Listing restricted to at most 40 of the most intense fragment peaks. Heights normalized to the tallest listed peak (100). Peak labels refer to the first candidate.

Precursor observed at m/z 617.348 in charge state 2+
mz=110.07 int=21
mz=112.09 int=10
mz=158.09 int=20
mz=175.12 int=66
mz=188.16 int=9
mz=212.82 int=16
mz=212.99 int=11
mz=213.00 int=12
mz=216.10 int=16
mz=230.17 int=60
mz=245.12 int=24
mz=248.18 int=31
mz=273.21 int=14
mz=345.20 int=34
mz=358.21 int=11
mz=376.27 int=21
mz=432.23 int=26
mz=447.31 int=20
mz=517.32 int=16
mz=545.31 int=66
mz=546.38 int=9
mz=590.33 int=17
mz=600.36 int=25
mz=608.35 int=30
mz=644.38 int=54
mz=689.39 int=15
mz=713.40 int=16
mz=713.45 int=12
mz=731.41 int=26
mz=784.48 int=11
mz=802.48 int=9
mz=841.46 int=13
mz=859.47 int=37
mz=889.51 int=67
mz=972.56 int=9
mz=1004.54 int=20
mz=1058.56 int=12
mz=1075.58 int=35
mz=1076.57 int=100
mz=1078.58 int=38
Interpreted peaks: 112.09 -> imm R-NH3 | 158.09 -> y1-NH3 | 175.12 -> y1 | 216.10 -> internal SQ | 230.17 -> whole tag | 245.12 -> y2-NH3 | 345.20 -> b1 | 358.21 -> y3-NH3 | 432.23 -> b2 | 517.32 -> a3 | 545.31 -> b3 | 590.33 -> y5 | 608.35 -> precursor-H2O++ | 644.38 -> b4 | 689.39 -> y6 | 713.40 -> b5-H2O | 731.41 -> b5 | 802.48 -> y7 | 841.46 -> b6-H2O | 859.47 -> b6 | 889.51 -> y8 | 972.56 -> b7
Top candidate: [TMT6plex]-DSLVSQLSR
Confidence in the match: 99%
Other possibilities: none
Modified residues: a TMT 6/10/11-plex tag on the N-terminus
Calculated mass: 1232.6928 Da
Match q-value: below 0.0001
From protein: Myosin-1 (MYH1, Q8MJV0)
Position in protein: 1298-1306

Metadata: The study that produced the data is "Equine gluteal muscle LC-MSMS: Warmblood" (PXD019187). Derived from Equus caballus. Sample details: strain: Warmblood; material: gluteus medius muscle; mixed groups: myofibrillar myopathy and control horses in one TMT10 set; extract: RIPA buffer protein extract, tryptic peptides. The digesting enzyme was trypsin. Instrument used: Q Exactive HF.